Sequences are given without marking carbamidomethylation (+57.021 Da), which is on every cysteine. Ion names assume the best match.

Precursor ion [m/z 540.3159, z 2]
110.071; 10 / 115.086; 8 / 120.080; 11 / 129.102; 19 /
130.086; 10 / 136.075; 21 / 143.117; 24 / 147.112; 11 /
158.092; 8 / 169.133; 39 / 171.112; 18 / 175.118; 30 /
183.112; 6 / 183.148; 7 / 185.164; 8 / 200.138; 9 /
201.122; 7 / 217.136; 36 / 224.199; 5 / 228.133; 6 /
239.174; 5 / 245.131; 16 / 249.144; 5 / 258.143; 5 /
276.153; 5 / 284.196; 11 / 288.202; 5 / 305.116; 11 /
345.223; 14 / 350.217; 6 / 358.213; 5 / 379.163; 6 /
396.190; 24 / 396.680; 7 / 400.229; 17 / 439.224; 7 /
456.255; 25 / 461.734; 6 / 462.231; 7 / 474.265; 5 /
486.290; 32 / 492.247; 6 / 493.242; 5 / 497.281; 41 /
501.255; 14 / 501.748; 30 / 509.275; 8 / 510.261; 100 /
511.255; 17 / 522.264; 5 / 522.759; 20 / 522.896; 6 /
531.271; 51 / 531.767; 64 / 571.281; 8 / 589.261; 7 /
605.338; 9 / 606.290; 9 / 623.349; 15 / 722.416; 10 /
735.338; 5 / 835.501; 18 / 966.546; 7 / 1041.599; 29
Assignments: {"147.112": "y_1 +K", "276.153": "y_2 +E", "486.290": "y_4 +PL", "623.349": "y_5 +H", "722.416": "y_6 +V", "835.501": "y_7 +L", "966.546": "y_8 +M", "245.131": "b_2 +LM", "358.213": "b_3 +L", "129.102": "y_1-H2O", "130.086": "y_1-NH3", "258.143": "y_2-H2O", "605.338": "y_5-H2O", "217.136": "a_2", "110.071": "imm(H)"}
Peptide: LMLVHPLEK
Reliability: almost certain, 99%
Modified residues: none | Elemental formula: C50H86N12O12S | Calculated monoisotopic mass: 1078.6209 Da | Precursor error: -3.4 ppm | Matched intensity: 21% | Bonds covered: 7 of 8 | Observed mass: 1078.617 Da

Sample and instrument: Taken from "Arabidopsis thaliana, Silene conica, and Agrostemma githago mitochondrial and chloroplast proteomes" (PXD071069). Sample details: organism: Arabidopsis thaliana; strain: Col-0; material: purified chloroplasts from rosette leaves; time: about 9 weeks after sowing; medium: potting mix, short day (10 h light); extract: PreOmics iST lysis, S-trap tryptic digest. Cleavage enzyme: trypsin. Peptides were fragmented with HCD and the spectra were recorded on Q Exactive HF.